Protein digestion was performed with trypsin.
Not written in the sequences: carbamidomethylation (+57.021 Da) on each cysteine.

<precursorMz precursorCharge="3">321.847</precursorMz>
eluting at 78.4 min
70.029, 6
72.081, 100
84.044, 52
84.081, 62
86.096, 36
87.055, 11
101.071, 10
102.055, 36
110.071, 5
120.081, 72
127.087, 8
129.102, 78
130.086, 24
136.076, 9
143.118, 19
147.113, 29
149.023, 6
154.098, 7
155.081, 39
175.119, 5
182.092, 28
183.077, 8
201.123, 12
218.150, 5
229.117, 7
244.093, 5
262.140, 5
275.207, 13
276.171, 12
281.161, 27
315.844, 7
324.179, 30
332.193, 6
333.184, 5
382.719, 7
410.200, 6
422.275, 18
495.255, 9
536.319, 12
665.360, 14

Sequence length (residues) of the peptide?
8 residues in total.

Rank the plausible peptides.
QAVENFKK, probability 99%

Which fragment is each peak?
72.081	imm(V)
84.044	imm(E-H2O)
84.081	imm(K-NH3)
87.055	imm(N)
101.071	a1
102.055	imm(E)
120.081	imm(F)
129.102	y1-H2O
130.086	y1-NH3
147.113	y1
182.092	b2-H2O
183.077	b2-NH3
201.123	internal VE-CO
229.117	internal VE
244.093	internal EN
275.207	y2
276.171	internal FK
281.161	b3-H2O
315.844	parent-H2O+++
324.179	y5-H2O++
333.184	y5++
382.719	y6++
410.200	b4-H2O
422.275	y3
536.319	y4
665.360	y5